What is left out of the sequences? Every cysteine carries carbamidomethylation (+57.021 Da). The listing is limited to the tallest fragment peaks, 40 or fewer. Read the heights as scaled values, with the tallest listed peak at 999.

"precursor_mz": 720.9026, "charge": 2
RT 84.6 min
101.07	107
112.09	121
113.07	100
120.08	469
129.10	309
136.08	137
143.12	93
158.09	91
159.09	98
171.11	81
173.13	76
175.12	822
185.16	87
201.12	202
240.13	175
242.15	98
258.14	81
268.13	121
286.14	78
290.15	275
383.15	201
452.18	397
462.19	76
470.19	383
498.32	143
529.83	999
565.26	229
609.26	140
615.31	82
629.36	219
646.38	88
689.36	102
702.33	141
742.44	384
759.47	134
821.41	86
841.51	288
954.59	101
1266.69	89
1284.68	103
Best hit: (-17.03)-QGVDSLVLMALRR
Confidence: very strong
Alternative assignments: none
Chemical formula: C62H109N19O18S; Monoisotopic mass: 1439.7919 Da; Mass error: -0.8 ppm; Bonds covered: 6 of 12; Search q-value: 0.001; Observed mass: 1439.791 Da; Order not shown by the fragments: Q1-V3, L6-V7, M9-R12
Identified fragments: immonium Q 101.07, immonium R-NH3 112.09, y1-NH3 158.09, int SL-CO 173.13, y1 175.12, int SL 201.12, a3 240.13, b3 268.13, b4 383.15, b5-H2O 452.18, b5 470.19, y4-NH3 498.32, y9 2+ 529.83, b6-H2O 565.26, y5-NH3 629.36, y5 646.38, y6-NH3 742.44, y6 759.47, y7-NH3 841.51, y8-NH3 954.59, b12 1266.69

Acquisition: The biological source of the sample is Hyphomicrobium sp. MC8b. Experimental condition: strain: MC8b; material: cells; medium: mineral minimal medium; time: exponential phase; genome: PRJEB40967. Proteins were subjected to digestion with trypsin. Recorded on Q Exactive HF.